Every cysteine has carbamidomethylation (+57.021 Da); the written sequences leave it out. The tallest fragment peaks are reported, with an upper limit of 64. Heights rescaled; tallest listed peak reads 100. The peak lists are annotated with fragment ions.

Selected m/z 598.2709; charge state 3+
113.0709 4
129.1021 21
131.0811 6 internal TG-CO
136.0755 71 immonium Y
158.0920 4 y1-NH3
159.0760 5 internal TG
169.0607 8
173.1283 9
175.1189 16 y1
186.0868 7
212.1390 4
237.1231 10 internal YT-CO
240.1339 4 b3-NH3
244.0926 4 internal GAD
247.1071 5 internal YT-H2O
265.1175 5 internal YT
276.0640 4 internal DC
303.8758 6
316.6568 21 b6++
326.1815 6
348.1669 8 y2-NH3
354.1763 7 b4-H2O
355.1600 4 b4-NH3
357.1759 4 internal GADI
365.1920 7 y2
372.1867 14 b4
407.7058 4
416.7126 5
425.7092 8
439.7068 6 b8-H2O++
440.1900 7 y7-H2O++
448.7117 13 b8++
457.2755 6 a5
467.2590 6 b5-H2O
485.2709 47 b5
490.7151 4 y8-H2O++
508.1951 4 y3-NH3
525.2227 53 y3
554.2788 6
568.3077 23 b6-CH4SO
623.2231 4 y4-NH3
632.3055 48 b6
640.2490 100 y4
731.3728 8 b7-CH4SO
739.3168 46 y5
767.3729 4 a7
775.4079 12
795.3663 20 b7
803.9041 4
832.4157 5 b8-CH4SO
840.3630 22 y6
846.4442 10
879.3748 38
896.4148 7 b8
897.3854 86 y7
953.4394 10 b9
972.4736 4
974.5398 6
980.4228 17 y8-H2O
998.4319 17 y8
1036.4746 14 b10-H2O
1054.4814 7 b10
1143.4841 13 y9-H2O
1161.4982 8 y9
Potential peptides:
  KGADIM(ox)YTGTVDCW(kyn)R (confidence 0.90)
Modifications: oxidation on M6 and oxidation to kynurenine on W14
Chemical formula: C75H117N21O26S2
Matched intensity: 83%

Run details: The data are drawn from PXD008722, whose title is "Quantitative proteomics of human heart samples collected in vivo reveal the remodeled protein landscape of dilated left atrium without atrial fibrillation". Sample species: Homo sapiens. Sample details: material: right atrium biopsy; clinical group: mitral valve regurgitation; fraction: 4. Cleaved with trypsin. Spectra were acquired by HCD fragmentation; the instrument was Q Exactive.